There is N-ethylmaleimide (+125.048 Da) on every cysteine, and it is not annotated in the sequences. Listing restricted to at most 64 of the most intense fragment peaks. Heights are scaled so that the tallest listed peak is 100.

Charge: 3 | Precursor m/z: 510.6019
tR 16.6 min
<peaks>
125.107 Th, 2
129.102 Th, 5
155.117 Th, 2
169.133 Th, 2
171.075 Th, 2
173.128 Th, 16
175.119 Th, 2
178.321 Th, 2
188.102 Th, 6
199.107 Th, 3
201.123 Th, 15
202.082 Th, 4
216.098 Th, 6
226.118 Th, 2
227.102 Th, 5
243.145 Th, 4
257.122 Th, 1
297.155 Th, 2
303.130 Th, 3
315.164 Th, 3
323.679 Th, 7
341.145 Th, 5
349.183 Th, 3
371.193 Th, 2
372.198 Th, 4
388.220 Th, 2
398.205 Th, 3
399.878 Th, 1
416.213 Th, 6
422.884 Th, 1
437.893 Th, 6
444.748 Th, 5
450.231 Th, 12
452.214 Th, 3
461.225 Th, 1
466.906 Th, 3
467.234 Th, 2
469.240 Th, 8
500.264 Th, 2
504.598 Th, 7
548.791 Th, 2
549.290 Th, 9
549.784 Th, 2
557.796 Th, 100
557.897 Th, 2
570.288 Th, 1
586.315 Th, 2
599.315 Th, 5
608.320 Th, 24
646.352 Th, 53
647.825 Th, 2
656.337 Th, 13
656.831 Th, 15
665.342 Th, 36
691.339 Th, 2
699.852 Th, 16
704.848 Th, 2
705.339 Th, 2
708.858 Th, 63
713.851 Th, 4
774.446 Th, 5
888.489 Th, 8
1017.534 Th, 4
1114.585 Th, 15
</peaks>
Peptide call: LSNTPENKPVTSSR - confident
Chemical formula: C63H108N20O24
Mass error: -0.4 ppm
Bond coverage: 11 of 13
Precursor neutral mass: 1528.784 Da
Order not shown by the fragments: P9-V10
Fragment assignments: 173.128 (a2) | 175.119 (y1) | 188.102 (internal NT-28) | 199.107 (internal TP) | 201.123 (b2) | 202.082 (internal SN) | 216.098 (internal NT) | 227.102 (internal PE) | 243.145 (internal NK) | 297.155 (b3-18) | 303.130 (internal SNT) | 315.164 (b3) | 323.679 (y6^2+) | 341.145 (internal PEN) | 349.183 (y3) | 388.220 (a4) | 398.205 (b4-18) | 416.213 (b4) | 444.748 (y8^2+) | 450.231 (y4) | 469.240 (internal PENK) | 500.264 (y9-18^2+) | 504.598 (precursor-18^3+) | 548.791 (y10-18^2+) | 557.796 (y10^2+) | 599.315 (y11-18^2+) | 608.320 (y11^2+) | 646.352 (y6) | 656.337 (y12-18^2+) | 656.831 (y12-17^2+) | 665.342 (y12^2+) | 699.852 (y13-18^2+) | 708.858 (y13^2+) | 774.446 (y7) | 888.489 (y8) | 1017.534 (y9) | 1114.585 (y10)

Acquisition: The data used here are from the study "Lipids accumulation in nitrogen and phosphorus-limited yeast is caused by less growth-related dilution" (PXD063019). Species in the dataset: Yarrowia lipolytica and Rhodotorula toruloides. Cleavage enzyme: trypsin. Fragmentation: HCD.